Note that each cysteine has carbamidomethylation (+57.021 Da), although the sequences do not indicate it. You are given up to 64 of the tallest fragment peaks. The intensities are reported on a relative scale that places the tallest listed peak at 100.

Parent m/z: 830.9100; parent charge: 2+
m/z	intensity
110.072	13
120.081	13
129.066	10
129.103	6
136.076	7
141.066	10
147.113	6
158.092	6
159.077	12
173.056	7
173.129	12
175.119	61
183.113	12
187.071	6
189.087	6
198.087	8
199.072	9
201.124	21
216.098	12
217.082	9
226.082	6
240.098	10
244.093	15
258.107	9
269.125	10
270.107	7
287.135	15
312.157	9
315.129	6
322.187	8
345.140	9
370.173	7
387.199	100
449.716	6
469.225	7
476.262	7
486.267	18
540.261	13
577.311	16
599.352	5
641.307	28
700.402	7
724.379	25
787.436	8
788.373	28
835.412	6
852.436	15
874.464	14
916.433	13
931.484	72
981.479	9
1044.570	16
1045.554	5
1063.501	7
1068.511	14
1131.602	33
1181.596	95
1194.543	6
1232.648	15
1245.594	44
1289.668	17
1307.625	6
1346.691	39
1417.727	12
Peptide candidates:
1. GN(deam)AAGGTSLGSSTLVPDR: secure, 98%
Theoretical neutral mass: 1659.8064 Da; Explained intensity: 56%; Cleavages seen: 15 of 17; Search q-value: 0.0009; Observed mass: 1659.805 Da
Peak annotations: {"y3": 387.20, "y9": 931.48, "y1": 175.12, "y14": 1346.69, "y11": 1131.60, "internal SL": 201.12, "y4": 486.27, "y13": 1289.67, "y10": 1044.57, "a4": 287.14, "y12": 1232.65, "b3": 244.09, "y8": 874.46, "internal SL-H2O": 183.11, "internal GT": 159.08, "y15": 1417.73, "a3": 216.10, "internal SL-CO": 173.13, "internal GT-H2O": 141.07, "internal AG": 129.07, "internal N(deam)AA": 258.11, "internal VPD": 312.16, "y7": 787.44, "b2": 173.06, "y3-NH3": 370.17, "y6": 700.40, "b3-H2O": 226.08, "internal TS": 189.09, "b4": 315.13, "internal N(deam)A": 187.07, "y1-NH3": 158.09, "y5": 599.35}

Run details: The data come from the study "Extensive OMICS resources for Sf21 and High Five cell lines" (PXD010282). The study's record names Spodoptera frugiperda and Trichoplusia ni. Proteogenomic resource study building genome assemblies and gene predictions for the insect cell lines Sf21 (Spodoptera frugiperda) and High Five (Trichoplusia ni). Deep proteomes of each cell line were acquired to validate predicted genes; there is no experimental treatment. Digestion protease: trypsin. Fragments with a clear isotope pattern were recalculated as singly charged ions.